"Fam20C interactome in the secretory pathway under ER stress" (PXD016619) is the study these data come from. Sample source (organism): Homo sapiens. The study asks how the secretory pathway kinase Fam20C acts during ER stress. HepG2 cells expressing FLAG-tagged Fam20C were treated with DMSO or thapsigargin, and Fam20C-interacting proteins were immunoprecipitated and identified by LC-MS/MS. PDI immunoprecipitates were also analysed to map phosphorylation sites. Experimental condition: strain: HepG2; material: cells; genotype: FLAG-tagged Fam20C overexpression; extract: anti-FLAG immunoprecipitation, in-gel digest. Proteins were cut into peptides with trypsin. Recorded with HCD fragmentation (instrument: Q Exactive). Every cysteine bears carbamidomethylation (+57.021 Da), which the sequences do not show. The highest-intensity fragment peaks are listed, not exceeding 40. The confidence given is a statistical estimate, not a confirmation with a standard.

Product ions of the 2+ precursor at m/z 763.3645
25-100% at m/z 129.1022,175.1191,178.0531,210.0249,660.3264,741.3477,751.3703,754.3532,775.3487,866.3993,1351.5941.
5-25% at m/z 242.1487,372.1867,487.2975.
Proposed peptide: IQFKPDDGTTPER with a sodium ion in place of a proton (+21.982 Da) (unlocalised)
P(correct): 40%
Not ruled out: other (prob. 60%)
Peak annotations:
ion	m/z
y1	175.1191
b2	242.1487
b3-NH3	372.1867
y6	660.3264
b6	751.3703
precursor-H2O++	754.3532
y7	775.3487
b7	866.3993
b12	1351.5941